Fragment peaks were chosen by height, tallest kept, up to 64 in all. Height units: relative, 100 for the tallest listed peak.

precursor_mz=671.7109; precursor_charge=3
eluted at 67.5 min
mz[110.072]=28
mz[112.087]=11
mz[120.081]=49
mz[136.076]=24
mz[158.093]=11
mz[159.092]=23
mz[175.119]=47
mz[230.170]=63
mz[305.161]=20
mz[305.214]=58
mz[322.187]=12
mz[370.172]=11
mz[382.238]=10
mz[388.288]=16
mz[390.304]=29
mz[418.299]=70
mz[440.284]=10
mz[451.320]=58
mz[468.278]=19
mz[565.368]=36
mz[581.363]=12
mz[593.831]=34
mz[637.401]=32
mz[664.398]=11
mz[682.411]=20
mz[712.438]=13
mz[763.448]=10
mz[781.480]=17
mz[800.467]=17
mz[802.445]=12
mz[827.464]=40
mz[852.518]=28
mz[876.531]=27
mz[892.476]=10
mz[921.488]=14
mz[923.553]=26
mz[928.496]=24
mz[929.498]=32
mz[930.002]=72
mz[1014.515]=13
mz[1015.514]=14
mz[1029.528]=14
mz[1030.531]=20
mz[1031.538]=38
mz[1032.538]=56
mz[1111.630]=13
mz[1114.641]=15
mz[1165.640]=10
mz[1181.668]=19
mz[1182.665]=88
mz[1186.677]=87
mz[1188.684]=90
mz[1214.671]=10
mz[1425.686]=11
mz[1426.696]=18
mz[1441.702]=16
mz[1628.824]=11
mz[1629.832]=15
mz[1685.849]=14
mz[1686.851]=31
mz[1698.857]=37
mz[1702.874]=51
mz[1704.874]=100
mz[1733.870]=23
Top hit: [TMTpro]-LFFDTERYWK[TMTpro] (0.99)
Elemental formula: C85[13C]14H143N17[15N]4O23
Calculated monoisotopic mass: 2012.1017 Da
Precursor mass error: +4.6 ppm
Observed mass: 2012.111 Da
Order taken from the database: T5-R7
Marked peaks:
y1 +K[TMTpro]	451.320
y2 +W	637.401
y3 +Y	800.467
y6++ +TER	593.831
b1 +[TMTpro]-L	418.299
b2 +F	565.368
b3 +F	712.438
b4 +D	827.464
a1	390.304
imm R-NH3	112.087
imm F	120.081
imm Y	136.076
imm W	159.092
intact tag	305.214
Probable co-eluting peptide: [TMTpro]-YLTVAAVFR [z=2] - y1 175.119, y2 322.187, b2 581.363, b3 682.411, y7 763.448, b4 781.480, b5 852.518, y8 876.531, b6 923.553

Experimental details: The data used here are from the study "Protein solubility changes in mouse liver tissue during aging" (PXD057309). Organism: Mus musculus. Conditions of this sample: run type: fraction series; material: liver; fraction: 15. Proteins were subjected to digestion with trypsin. Spectra were recorded on Orbitrap Exploris 480 using HCD fragmentation.